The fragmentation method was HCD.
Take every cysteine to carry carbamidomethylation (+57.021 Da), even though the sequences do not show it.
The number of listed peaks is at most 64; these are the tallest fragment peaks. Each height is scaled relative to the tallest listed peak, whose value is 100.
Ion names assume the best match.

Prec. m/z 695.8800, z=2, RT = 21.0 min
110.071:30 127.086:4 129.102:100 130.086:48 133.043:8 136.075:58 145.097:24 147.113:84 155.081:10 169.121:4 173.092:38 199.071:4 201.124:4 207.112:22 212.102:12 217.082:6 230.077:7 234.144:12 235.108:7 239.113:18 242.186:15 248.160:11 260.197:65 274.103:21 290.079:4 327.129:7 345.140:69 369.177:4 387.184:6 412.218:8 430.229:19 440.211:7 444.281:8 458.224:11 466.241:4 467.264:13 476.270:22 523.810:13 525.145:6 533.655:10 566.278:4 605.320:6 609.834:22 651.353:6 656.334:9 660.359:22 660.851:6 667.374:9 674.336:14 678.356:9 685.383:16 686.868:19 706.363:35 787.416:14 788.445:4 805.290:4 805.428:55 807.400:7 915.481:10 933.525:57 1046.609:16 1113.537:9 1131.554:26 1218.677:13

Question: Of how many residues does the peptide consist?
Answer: 13 residues.

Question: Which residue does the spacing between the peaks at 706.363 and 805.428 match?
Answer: Gap: 99.065 | Match: valine (V) | Residue mass: 99.068

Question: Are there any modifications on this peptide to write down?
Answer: None to report.

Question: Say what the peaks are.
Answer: 129.102 is y1-18, 130.086 is y1-17, 145.097 is a2, 147.113 is y1, 155.081 is b2-18, 173.092 is b2, 199.071 is internal ES-18, 201.124 is internal VT, 212.102 is b3-18, 217.082 is internal ES, 242.186 is y2-18, 260.197 is y2, 274.103 is internal TGD, 327.129 is b4-18, 345.140 is b4, 387.184 is internal TGDI, 430.229 is a5, 440.211 is b5-18, 458.224 is b5, 467.264 is y8^2+, 476.270 is y4, 523.810 is y9^2+, 566.278 is b11^2+, 605.320 is y5, 609.834 is y11^2+, 651.353 is y12-18^2+, 660.359 is y12^2+, 667.374 is b7-18, 685.383 is b7, 686.868 is precursor-18^2+, 706.363 is y6, 787.416 is y7-18, 805.428 is y7, 915.481 is b9, 933.525 is y8, 1046.609 is y9, 1113.537 is b11-18, 1131.554 is b11

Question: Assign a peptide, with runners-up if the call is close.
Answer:
1. ATGDIKVTESEIK - very likely, 90%

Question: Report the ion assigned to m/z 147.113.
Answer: m/z 147.113 is due to y1, that is, the last residue (K), charge 1+.